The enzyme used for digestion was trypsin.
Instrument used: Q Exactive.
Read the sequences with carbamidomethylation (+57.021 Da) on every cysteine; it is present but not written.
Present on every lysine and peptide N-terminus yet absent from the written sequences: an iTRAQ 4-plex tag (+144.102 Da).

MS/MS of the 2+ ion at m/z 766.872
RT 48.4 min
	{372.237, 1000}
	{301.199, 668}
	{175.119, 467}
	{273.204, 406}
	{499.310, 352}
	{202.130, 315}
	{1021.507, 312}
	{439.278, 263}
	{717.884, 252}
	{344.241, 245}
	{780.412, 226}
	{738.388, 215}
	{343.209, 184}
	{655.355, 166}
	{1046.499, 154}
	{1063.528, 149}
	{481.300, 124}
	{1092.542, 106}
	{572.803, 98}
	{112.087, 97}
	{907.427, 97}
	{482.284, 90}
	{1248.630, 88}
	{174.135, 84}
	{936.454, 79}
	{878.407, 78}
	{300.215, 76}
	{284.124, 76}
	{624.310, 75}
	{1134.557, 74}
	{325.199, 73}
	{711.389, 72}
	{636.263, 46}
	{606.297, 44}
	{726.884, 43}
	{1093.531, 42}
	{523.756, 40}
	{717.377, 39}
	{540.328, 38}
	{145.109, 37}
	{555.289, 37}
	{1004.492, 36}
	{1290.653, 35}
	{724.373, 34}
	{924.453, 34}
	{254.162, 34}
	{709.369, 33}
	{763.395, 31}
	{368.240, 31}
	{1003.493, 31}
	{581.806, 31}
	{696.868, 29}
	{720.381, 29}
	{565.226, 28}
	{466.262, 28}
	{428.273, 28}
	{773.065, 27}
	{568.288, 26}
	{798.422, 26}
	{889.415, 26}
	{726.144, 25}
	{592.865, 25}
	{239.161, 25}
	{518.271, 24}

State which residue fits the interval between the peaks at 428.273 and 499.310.
Delta = 71.037; match: alanine (A) (residue mass 71.037).

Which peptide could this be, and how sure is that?
#1 GVAPADS(+79.97)PDAPRR (prob. 99%)

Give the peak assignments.
ion	m/z
y1	175.119
y3	428.273
y4	499.310
y6	711.389
b1	202.130
b2	301.199
b3	372.237
b5	540.328
b6	655.355
y4-H2O	481.300
y4-NH3	482.284
y7-H3PO4	780.412
y10-H3PO4	1063.528
y11-H3PO4	1134.557
b7-H3PO4	724.373
b9-H3PO4	936.454
a1	174.135
a2	273.204
a3	344.241
prec-H3PO4++	717.884
int. PR	254.162
int. PAD	284.124
int. APR	325.199
imm(R-NH3)	112.087
cleaved tag	145.109

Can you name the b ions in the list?
b1, b2, b3, b5 and b6.

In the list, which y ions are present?
y1, y3, y4 and y6.

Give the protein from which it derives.
Ankyrin repeat and IBR domain-containing protein 1 (Ankib1, Q6ZPS6), residues 732 to 744.

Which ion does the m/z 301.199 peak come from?
The peak at m/z 301.199 belongs to b2, i.e. the first 2 residues (GV), charge 1+.